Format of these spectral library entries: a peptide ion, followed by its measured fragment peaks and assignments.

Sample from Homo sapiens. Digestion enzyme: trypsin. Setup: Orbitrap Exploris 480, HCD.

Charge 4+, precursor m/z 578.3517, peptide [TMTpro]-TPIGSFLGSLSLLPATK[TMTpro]
> 120.081/1000 immonium F
> 139.574/45
> 141.102/143 int(PA-CO)
> 141.697/48
> 146.489/44
> 149.046/50
> 169.097/120 int(PA)
> 173.129/70
> 226.667/122
> 230.170/90
> 238.164/63
> 252.161/108
> 262.849/49
> 266.220/61
> 270.145/98 int(PAT)
> 296.197/79
> 305.215/152 whole tag
> 308.703/67
> 309.155/54
> 339.889/54
> 355.070/80
> 364.537/56
> 371.725/58
> 388.251/62
> 388.290/58
> 406.262/550 b_1
> 451.320/237 y_1
> 552.367/274 y_2
> 562.351/85
> 605.396/97 y_3-H2O
> 616.399/158 b_3
> 623.405/159 y_3
> 673.422/172 b_4
> 702.449/118 y_11++
> 720.457/474 y_4
> 742.443/314 b_5-H2O
> 760.454/274 b_5
> 892.795/54
> 907.522/244 b_6
> 1070.330/62
> 1071.365/61
> 1792.046/61
> 2115.778/78
> 2337.402/70
P(correct): 99%

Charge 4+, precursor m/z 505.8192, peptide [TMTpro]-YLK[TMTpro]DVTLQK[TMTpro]
> 110.071/142
> 112.087/68
> 120.081/152
> 136.076/97 immonium Y
> 175.119/370
> 187.108/119
> 187.144/177
> 194.648/66
> 220.645/57
> 226.164/43 y_1++
> 230.170/188
> 232.177/48
> 233.180/97
> 281.188/113
> 281.679/100 y_2-NH3++
> 305.215/406 whole tag
> 323.226/51
> 357.243/78
> 376.252/159
> 388.288/258
> 427.278/48
> 440.283/82 a_1
> 451.320/719 y_1
> 461.305/53
> 468.278/513 b_1
> 489.336/247
> 493.338/44
> 528.858/45
> 540.362/58
> 548.336/150 int(K[TMTpro]D)
> 561.369/69 y_2-H2O
> 562.351/288 y_2-NH3
> 564.347/84
> 564.849/1000 b_4++
> 579.378/426 y_2
> 581.359/88 b_2
> 602.420/161
> 614.383/184 b_5++
> 642.891/51
> 655.901/144 b_6-H2O++
> 661.420/49 int(LK[TMTpro]D)
> 664.907/130 b_6++
> 673.456/89
> 677.421/44
> 677.921/67
> 678.424/77
> 679.929/113
> 680.431/150
> 692.463/104 y_3
> 696.452/96
> 713.480/53
> 825.493/49
> 852.534/42
> 853.528/60
> 857.545/42
> 859.522/51
> 896.529/89
> 913.559/50
> 968.553/118
> 971.567/50
> 972.569/73
> 973.574/84
> 974.574/93
> 1155.679/47
P(correct): 99%

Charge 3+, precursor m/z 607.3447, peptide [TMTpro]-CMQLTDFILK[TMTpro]
> 110.071/61
> 118.949/30
> 120.081/1000 immonium F
> 120.085/48
> 136.076/76
> 157.134/106
> 159.092/36
> 167.082/44
> 175.119/78
> 188.033/30
> 197.129/107
> 199.108/30
> 214.119/30
> 217.082/86 int(TD)
> 226.666/43
> 230.170/134
> 233.165/51
> 233.180/63
> 235.108/97
> 244.093/47
> 256.138/43
> 295.096/30
> 305.214/129 whole tag
> 308.160/28
> 334.165/58
> 343.160/33
> 388.289/86
> 398.768/29
> 404.283/130
> 408.224/153 b_1
> 418.298/106
> 441.232/29
> 441.731/30
> 450.317/56
> 451.320/739 y_1
> 517.367/182
> 531.382/35
> 539.263/333 b_2
> 541.262/50
> 549.339/67
> 552.367/29
> 555.260/53
> 556.290/127
> 563.402/36
> 564.297/30
> 564.404/704 y_2
> 578.851/29
> 639.326/70 a_3
> 663.472/41
> 666.321/43
> 667.323/698 b_3
> 675.339/28
> 677.487/112 y_3
> 683.441/136
> 701.454/163
> 780.409/138 b_4
> 786.538/35
> 814.537/101
> 824.561/30 y_4
> 978.467/48 b_6-H2O
> 996.479/314 b_6
> 1031.507/41
> 1708.680/33
> 1768.629/30
P(correct): 99%

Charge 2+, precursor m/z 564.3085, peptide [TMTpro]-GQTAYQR
> 110.071/115
> 112.087/184 immonium R-NH3
> 115.087/111
> 116.071/113
> 136.076/369 immonium Y
> 157.109/66 y_1-H2O
> 158.093/251 y_1-NH3
> 173.092/38
> 173.134/39
> 175.119/1000 y_1
> 176.081/43
> 176.087/38
> 181.097/38
> 229.130/51
> 230.114/44
> 230.170/191
> 233.180/67
> 246.156/53
> 268.140/68
> 269.124/66
> 271.177/41
> 286.151/110 y_2-NH3
> 292.130/47
> 303.178/69 y_2
> 305.215/152 whole tag
> 323.226/38
> 344.212/49
> 348.257/135
> 362.236/61 b_1
> 374.236/59
> 406.262/45
> 432.187/57
> 440.213/62
> 449.214/56 y_3-NH3
> 451.320/74
> 466.242/44 y_3
> 490.295/102 b_2
> 505.331/40
> 531.312/109
> 547.319/70
> 573.331/59 b_3-H2O
> 591.341/139 b_3
> 634.383/61 a_4
> 638.324/47 y_5
> 662.380/205 b_4
> 687.415/48
> 825.440/62 b_5
> 898.455/45
> 922.473/38
> 926.489/38
> 927.483/48
> 948.483/52
> 949.456/74
> 950.448/80
> 952.472/36
> 953.470/49
> 954.474/82
> 955.466/91
> 965.501/87
> 966.485/306
> 967.477/469
> 970.490/320
> 971.494/347
> 972.496/528
P(correct): 99%